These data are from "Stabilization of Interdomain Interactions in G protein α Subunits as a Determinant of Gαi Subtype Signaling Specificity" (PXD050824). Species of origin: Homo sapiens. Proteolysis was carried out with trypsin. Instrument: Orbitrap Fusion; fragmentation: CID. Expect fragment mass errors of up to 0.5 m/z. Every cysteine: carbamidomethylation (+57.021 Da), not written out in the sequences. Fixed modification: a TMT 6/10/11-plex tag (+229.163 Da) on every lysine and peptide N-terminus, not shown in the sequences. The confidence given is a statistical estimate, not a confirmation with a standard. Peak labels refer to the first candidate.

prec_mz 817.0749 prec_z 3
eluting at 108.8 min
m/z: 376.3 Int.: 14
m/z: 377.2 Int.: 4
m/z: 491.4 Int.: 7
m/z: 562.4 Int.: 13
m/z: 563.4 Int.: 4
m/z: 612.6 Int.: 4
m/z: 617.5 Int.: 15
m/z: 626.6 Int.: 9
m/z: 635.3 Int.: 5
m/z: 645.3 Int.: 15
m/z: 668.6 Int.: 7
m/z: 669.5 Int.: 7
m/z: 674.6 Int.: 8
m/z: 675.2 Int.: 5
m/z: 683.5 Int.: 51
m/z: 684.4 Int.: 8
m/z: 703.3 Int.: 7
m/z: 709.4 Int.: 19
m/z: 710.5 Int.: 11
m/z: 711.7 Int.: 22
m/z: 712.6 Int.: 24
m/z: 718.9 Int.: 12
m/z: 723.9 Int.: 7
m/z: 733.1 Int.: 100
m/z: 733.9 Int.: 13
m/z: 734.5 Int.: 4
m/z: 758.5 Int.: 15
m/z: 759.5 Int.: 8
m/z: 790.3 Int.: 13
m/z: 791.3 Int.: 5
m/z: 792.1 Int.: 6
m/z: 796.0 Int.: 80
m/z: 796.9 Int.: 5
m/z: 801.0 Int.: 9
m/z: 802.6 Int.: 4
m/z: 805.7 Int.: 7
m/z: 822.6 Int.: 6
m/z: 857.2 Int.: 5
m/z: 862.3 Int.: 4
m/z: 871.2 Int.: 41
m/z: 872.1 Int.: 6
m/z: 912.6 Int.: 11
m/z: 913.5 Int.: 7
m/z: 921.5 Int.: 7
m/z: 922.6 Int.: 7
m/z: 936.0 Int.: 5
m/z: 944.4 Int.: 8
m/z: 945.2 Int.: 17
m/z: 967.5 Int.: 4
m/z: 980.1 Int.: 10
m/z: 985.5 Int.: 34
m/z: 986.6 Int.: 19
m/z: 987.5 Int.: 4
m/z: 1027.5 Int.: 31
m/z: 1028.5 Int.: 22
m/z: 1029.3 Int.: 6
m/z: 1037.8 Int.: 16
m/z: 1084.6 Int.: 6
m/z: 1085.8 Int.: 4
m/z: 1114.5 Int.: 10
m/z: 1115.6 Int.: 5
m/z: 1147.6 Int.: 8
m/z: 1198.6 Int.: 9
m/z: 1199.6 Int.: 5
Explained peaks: 376.3 -> y(1), 491.4 -> y(2), 562.4 -> y(3), 709.4 -> y(4), 822.6 -> y(5), 985.5 -> y(6), 1084.6 -> y(7), 1198.6 -> y(8), 668.6 -> y(9)^2+, 635.3 -> b(3), 912.6 -> b(5), 1027.5 -> b(6), 1114.5 -> b(7), 626.6 -> b(8)^2+, 683.5 -> b(9)^2+, 733.1 -> b(10)^2+, 871.2 -> b(12)^2+, 944.4 -> b(13)^2+, 980.1 -> b(14)^2+, 1037.8 -> b(15)^2+, 967.5 -> y(6)-H2O, 723.9 -> b(10)-H2O^2+, 617.5 -> b(8)-H2O^2+ or b(3)-H2O, 377.2 -> y(1) isotope, 563.4 -> y(3) isotope, 710.5 -> y(4) isotope, 913.5 -> b(5) isotope, 986.6 -> y(6) isotope, 1028.5 -> b(6) isotope, 1115.6 -> b(7) isotope, 1199.6 -> y(8) isotope
Suggested sequence: LEYNYN(deam)SHNVYIM(ox)ADK
ID confidence: moderate
Close rivals: LEYN(deam)YNSHNVYIM(ox)ADK - very low
Source protein: Green fluorescent protein (GFP, P42212)
Location: 141-156
Protein's organism: Aequorea victoria